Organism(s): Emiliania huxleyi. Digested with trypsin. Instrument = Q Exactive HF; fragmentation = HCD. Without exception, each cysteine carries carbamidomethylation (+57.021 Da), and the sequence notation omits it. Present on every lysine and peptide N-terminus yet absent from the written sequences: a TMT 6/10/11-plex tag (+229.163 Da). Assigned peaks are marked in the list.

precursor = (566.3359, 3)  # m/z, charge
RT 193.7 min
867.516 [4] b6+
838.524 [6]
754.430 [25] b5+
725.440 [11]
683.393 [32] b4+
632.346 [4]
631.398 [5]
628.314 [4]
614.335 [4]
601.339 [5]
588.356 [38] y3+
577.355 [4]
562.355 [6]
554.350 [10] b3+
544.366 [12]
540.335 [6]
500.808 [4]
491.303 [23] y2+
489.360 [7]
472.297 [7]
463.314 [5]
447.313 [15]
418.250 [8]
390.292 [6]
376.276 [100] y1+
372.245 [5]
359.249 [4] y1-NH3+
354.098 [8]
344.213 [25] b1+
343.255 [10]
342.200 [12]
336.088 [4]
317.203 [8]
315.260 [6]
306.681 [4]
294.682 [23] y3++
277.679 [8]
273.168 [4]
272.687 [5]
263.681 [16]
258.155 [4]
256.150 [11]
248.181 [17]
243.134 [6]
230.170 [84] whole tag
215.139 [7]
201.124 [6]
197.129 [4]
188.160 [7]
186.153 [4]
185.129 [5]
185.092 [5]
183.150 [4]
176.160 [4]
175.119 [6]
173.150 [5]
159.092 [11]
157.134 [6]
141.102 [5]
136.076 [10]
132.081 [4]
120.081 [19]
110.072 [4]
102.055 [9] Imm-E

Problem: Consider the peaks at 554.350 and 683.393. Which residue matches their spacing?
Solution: A residue mass of 129.043, that of glutamate (E), matches the observed gap of 129.043.

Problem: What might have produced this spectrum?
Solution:
  NPLEALELPDK	99%
Another precursor seems to contribute: STPPLLLLSPAK (3+), giving b2+ 418.250, y2+ 447.313, y3+ 544.366, y4+ 631.398, b5+ 725.440, b6+ 838.524